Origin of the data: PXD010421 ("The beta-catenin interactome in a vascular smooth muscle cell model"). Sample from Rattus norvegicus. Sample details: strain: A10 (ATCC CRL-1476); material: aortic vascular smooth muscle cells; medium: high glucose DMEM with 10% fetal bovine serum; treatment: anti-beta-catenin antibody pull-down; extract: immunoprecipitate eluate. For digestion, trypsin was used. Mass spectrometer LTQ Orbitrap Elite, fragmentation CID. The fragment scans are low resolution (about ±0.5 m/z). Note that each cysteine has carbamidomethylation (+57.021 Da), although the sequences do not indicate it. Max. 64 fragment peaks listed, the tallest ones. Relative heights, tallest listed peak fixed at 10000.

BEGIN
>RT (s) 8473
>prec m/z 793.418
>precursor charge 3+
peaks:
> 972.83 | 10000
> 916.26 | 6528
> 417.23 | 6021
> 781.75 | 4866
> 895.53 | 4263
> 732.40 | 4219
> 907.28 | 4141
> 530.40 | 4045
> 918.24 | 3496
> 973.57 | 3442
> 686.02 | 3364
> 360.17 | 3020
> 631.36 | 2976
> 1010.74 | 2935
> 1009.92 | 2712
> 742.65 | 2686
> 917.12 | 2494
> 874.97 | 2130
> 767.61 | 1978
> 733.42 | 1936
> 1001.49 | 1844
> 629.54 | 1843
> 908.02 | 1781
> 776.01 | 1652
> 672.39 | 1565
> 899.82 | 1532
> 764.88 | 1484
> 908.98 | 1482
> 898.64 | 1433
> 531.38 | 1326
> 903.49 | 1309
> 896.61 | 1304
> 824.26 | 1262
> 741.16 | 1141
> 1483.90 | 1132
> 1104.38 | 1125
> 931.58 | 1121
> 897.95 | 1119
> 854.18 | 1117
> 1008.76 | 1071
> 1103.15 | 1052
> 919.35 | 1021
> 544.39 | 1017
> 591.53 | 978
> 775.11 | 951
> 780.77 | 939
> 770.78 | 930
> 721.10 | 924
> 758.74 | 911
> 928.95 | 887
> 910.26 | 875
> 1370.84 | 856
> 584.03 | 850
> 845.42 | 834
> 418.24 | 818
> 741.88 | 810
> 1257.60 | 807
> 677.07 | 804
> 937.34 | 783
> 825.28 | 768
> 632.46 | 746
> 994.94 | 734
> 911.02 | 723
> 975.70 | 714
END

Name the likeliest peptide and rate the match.
LSEDVGALIQCALLYTTIGGQR [0.99]

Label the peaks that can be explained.
- y3, 360.17
- y4, 417.23
- y4 iso1, 418.24
- y5, 530.40
- y5 iso1, 531.38
- b5, 544.39
- b12²⁺, 629.54
- y6, 631.36
- y6 iso1, 632.46
- b7, 672.39
- y12²⁺ or b13-H2O²⁺, 677.07
- b13²⁺, 686.02
- y7, 732.40
- y7 iso1, 733.42
- y13²⁺, 741.16
- b14²⁺, 742.65
- b15²⁺, 824.26
- y15²⁺, 854.18
- y8, 895.53
- y8 iso1, 896.61
- b9, 898.64
- b17-H2O²⁺, 916.26
- y17²⁺, 918.24
- b18-H2O²⁺, 972.83
- b19²⁺, 1009.92
- b12, 1257.60
- b13, 1370.84
- b14, 1483.90

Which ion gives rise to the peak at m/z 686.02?
m/z 686.02 corresponds to b13²⁺, i.e. the first 13 residues (LSEDVGALIQCAL), charge 2+.